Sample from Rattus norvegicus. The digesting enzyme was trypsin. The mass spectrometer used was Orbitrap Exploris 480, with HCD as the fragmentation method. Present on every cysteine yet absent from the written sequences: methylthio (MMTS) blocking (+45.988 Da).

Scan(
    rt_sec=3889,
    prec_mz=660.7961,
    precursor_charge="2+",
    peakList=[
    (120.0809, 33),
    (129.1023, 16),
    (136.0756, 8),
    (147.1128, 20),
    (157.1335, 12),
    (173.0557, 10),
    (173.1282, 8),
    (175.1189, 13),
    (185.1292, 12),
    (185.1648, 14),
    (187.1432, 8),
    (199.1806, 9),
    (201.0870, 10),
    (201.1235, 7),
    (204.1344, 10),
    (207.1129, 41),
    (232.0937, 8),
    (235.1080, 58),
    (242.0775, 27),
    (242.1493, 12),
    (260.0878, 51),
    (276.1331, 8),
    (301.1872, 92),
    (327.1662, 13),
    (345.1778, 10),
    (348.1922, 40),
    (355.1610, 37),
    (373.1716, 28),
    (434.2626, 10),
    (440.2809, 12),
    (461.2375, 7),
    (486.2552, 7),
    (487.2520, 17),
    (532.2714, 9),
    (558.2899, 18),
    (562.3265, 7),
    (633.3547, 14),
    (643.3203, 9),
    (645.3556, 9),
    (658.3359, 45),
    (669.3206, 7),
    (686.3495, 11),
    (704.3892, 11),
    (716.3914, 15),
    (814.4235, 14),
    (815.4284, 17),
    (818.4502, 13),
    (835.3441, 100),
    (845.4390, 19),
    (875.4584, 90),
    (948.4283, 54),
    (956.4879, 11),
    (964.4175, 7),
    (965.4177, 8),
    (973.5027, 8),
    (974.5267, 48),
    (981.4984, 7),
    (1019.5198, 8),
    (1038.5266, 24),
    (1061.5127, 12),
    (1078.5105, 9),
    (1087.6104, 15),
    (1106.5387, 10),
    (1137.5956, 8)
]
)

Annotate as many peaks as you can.
y1 +K	147.1128
y2 +G	204.1344
y3 +P	301.1872
y5 +GE	487.2520
y6 +A	558.2899
y7 +Q	686.3495
y8 +C	835.3441
y9 +I	948.4283
y10 +L	1061.5127
b2 +DG	173.0557
b3 +S	260.0878
b4 +L	373.1716
b5 +I	486.2552
y1-H2O	129.1023
y7-NH3	669.3206
b3-H2O	242.0775
b4-H2O	355.1610
a3	232.0937
a4	345.1778

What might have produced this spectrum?
DGSLICQAGEPGK
Probability correct: 90%
Another precursor seems to contribute: SFLVGNAAQSLSK [z=2] - b2 235.1080, b3 348.1922, y4 434.2626, y6 633.3547, y7 704.3892, y9 875.4584, y10 974.5267, y11 1087.6104